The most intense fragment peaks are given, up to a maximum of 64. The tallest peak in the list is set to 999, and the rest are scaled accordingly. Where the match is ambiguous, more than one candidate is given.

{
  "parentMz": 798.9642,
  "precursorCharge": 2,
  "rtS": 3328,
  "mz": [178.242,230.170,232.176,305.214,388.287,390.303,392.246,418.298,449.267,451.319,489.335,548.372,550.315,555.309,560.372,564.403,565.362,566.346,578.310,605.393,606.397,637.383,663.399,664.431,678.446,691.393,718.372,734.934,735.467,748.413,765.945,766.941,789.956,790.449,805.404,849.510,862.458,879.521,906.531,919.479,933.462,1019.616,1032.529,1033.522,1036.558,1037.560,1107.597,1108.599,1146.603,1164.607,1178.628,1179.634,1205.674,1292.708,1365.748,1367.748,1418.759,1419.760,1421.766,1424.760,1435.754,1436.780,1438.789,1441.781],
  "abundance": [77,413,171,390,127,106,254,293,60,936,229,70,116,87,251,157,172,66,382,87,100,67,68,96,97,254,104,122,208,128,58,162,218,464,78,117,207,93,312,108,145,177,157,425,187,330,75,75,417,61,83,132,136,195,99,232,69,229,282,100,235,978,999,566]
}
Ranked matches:
1) [TMTpro]-SGELGNGNIK[TMTpro] (prob. 99%)
PTMs: a TMTpro tag on the N-terminus and a TMTpro tag on K10; Chemical formula: C56[13C]14H119N15[15N]4O22; Calculated monoisotopic mass: 1595.9128 Da; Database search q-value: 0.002; From protein: Proliferating cell nuclear antigen (PCNA, P12004); Protein's organism: Homo sapiens; Cleavage: one end was not made by the enzyme; Order not shown by the fragments: none
Labelled peaks: whole tag at 305.214; b1 at 392.246; b2 at 449.267; y1 at 451.319; a3 at 550.315; y2 at 564.403; b3 at 578.310; a4 at 663.399; y3 at 678.446; b4 at 691.393; y4 at 735.467; b5 at 748.413; prec-H2O^2 at 789.956; prec-NH3^2 at 790.449; y5 at 849.510; b6 at 862.458; y6 at 906.531; b7 at 919.479; y7 at 1019.616; b8 at 1033.522; b9 at 1146.603; y9 at 1205.674

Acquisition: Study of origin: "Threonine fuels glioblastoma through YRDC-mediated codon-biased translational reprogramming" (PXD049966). The sample is from Homo sapiens. Sample conditions: strain: GSC456; material: glioblastoma stem cells; health: glioblastoma; fraction: 04. Digestion of the proteins employed trypsin. Instrument: Orbitrap Fusion Lumos; fragmentation: HCD.